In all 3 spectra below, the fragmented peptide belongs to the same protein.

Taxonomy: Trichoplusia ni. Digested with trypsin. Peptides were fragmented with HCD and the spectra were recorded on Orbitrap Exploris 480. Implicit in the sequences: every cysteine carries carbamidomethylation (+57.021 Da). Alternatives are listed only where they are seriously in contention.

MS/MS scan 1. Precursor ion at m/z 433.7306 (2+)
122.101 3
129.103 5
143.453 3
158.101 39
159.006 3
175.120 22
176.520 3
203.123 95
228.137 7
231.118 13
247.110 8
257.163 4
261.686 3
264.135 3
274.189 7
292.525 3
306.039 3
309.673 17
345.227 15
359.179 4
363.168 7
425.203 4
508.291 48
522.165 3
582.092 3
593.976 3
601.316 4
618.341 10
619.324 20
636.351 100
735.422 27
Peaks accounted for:
175.12,y1
274.19,y2
345.23,y3
508.29,y4
636.35,y5
735.42,y6
231.12,b2
359.18,b3
257.16,y2-NH3
619.32,y5-NH3
203.12,a2
228.14,int VQ
363.17,int QYA
Candidate: MVQYAVR 99%

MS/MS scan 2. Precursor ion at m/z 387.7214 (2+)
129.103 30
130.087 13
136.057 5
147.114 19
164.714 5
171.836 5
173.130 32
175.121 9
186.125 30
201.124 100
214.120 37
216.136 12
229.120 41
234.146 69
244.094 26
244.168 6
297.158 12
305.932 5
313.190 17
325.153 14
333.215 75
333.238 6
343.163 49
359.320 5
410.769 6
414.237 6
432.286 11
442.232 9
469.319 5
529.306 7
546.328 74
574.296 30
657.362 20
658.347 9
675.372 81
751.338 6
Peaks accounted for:
147.11,y1
234.15,y2
333.22,y3
432.29,y4
546.33,y5
675.37,y6
229.12,b2
343.16,b3
442.23,b4
129.10,y1-H2O
130.09,y1-NH3
216.14,y2-H2O
529.31,y5-NH3
657.36,y6-H2O
658.35,y6-NH3
325.15,b3-H2O
201.12,a2
414.24,a4
186.13,int NV-CO
214.12,int NV
244.09,int EN
313.19,int NVV
Candidate: VENVVSK 99%

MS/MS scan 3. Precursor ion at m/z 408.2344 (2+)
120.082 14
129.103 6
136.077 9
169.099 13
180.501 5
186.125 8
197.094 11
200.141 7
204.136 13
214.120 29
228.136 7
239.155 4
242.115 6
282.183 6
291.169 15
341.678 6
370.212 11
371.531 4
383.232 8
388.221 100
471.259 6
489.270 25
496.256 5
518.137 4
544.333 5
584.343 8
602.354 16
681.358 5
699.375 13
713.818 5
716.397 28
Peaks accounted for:
204.14,y2
291.17,y3
388.22,y4
489.27,y5
602.35,y6
716.40,y7
214.12,b2
129.10,y1-H2O
370.21,y4-H2O
471.26,y5-H2O
584.34,y6-H2O
699.38,y7-NH3
197.09,b2-NH3
186.13,a2
200.14,int NL-CO
228.14,int NL
242.12,int PSG
Candidate: VNLTPSGK 99%

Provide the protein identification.
Trafficking protein particle complex subunit 8 (LOC113496471, A0A7E5VT83).

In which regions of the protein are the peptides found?
VENVVSK (28-34), MVQYAVR (493-499), VNLTPSGK (869-876).

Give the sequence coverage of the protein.
22 of its 1352 residues (2%).